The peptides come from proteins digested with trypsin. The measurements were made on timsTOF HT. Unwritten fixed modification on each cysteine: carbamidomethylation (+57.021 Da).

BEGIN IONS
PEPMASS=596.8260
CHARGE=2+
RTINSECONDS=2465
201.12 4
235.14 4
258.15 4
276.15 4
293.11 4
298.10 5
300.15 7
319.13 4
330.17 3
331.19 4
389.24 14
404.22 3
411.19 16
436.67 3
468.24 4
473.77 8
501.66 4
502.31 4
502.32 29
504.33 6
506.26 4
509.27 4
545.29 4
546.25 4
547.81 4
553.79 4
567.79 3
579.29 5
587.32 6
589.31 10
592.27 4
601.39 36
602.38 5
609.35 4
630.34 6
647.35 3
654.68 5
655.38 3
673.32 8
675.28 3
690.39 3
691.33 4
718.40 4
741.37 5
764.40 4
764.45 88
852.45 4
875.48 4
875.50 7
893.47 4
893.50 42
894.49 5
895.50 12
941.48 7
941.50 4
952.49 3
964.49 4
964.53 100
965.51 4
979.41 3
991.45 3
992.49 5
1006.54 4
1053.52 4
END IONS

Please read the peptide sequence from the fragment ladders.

The precursor sits at m/z 596.8260 with charge 2+, so the neutral mass is 1191.637 Da.

y series, read from the C-terminus, beginning at water plus a proton (19.018):
y2 276.15: +257.13 = perhaps A + W, or E + K, or R + T (order unknown)
y3 389.24: +113.09 = L/I
y4 502.32: +113.08 = L/I
y5 601.39: +99.07 = V
y6 764.45: +163.06 = Y
y7 893.50: +129.05 = E
y8 964.53: +71.03 = A
Spacing between the final y ion and MH+: 228.11 = perhaps D + L/I, or E + V (order unknown)

In the b series, reading runs from the N-terminus and begins at a proton (1.007):
b 300.15: +299.14 = a gap that this step does not resolve
b 592.27: +292.12 = perhaps E + Y (order unknown)
b 691.33: +99.06 = V

Together the steps give <228.11>AEYVLL<257.13>, with each open stretch written as its mass. L stands for leucine or isoleucine, which have the same mass.

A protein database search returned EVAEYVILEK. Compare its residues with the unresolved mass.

228.11: EV, 228.111 by calculation
257.13: EK, 257.138 by calculation
Peptide mass: 1191.639 Da (calculated).

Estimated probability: 0.99
Assigned peaks:
276.15 → y2
389.24 → y3
502.32 → y4
601.39 → y5
764.45 → y6
893.50 → y7
964.53 → y8
300.15 → b3
592.27 → b5
691.33 → b6
258.15 → y2-18
875.50 → y7-18
473.77 → y8-18^2
411.19 → b4-18
673.32 → b6-18
201.12 → a2